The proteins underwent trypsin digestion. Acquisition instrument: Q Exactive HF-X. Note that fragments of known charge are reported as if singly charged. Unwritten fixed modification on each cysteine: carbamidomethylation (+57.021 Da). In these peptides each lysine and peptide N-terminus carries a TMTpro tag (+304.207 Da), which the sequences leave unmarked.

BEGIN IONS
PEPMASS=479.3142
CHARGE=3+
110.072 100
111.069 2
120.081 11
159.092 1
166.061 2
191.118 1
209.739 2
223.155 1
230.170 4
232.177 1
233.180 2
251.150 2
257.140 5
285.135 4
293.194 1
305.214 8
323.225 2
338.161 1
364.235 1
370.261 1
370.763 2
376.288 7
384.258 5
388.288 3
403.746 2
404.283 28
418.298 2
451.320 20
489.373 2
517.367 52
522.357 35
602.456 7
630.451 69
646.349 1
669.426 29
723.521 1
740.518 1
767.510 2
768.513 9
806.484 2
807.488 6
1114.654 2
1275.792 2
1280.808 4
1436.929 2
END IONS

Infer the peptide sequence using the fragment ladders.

The neutral mass is 1434.921 Da for the 3+ precursor at m/z 479.3142.

y fragments, read from the C-terminus, starting with one water and one proton (19.018):
y1 451.320: +432.302 = K(+304.21)
y2 522.357: +71.037 = A
y3 669.426: +147.069 = F
y4 806.484: +137.058 = H
Mass difference, last y ion to MH+: 629.44 = a gap, left open

b ladder, starting at 1.007 for a proton, read from the N-terminus:
b1 404.283: +403.276 = V with the terminal +304.21
b2 517.367: +113.084 = L/I
b3 630.451: +113.084 = L/I
b4 767.510: +137.059 = H
Subtracting water and the last b ion from MH+: 650.41 = a gap, left open

Answer: the peptide is VLLHFAK, with calculated mass 1434.921 Da. These steps cannot tell L from I.

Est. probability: 99%
Peaks accounted for:
451.320  y1
522.357  y2
669.426  y3
806.484  y4
403.746  y4^2+
404.283  b1
517.367  b2
630.451  b3
767.510  b4
384.258  b4^2+
376.288  a1
489.373  a2
602.456  a3
223.155  internal LH-CO
251.150  internal LH
257.140  internal HF-CO
285.135  internal HF
364.235  internal LLH
110.072  immonium H
120.081  immonium F
305.214  tag ion